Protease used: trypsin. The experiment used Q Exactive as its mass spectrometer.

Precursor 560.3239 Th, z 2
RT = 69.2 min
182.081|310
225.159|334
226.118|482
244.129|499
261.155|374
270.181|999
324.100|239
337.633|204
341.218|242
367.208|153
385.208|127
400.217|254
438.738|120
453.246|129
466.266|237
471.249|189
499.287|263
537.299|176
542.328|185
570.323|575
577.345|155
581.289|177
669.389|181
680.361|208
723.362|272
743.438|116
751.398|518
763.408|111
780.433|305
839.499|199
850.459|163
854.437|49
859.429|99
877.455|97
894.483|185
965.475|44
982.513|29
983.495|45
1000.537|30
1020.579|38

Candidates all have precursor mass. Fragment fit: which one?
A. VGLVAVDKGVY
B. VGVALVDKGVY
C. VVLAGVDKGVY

The answer is A. Matched b and y ions per candidate: 9 for A, 6 for B and 6 for C.

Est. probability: 99%
Peak identities: y1 +Y (182.08) | y4 +KGV (466.27) | y5 +D (581.29) | y6 +V (680.36) | y7 +A (751.40) | y8 +V (850.46) | y10 +GL (1020.58) | b3 +VGL (270.18) | b9 (839.50) | GLVA internal (341.22) | VAVD internal (385.21) | VDKG internal (400.22)